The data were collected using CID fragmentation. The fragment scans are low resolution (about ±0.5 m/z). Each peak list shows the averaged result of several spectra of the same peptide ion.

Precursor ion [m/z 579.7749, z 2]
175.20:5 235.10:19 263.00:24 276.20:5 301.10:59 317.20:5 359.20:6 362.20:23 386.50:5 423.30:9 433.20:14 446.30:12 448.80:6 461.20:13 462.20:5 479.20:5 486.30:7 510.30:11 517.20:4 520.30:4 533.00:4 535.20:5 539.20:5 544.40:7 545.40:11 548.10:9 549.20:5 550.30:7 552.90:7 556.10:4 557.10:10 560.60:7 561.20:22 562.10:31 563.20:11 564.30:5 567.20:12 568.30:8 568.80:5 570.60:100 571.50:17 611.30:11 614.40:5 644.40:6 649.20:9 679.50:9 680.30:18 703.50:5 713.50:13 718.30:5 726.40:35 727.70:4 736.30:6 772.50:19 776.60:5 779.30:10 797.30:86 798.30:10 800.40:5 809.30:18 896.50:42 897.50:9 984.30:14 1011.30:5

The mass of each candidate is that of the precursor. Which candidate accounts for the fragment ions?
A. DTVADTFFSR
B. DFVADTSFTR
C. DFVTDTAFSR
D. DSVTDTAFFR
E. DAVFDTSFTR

B: DFVADTSFTR. How many b and y ions does each candidate match? 6 for A, 16 for B, 9 for C, 3 for D and 12 for E.

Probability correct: 99%
Fragment annotation: y1 at 175.20; y2 at 276.20; y3 at 423.30; y4 at 510.30; y5 at 611.30; y6 at 726.40; y7 at 797.30; y8 at 896.50; y8(2+) at 448.80; b2 at 263.00; b3 at 362.20; b4 at 433.20; b5 at 548.10; b6 at 649.20; b7 at 736.30; b9 at 984.30; y7-18 at 779.30; b7-18 at 718.30; a2 at 235.10; a5 at 520.30; p-18(2+) at 570.60; y7 13C at 798.30; y8 13C at 897.50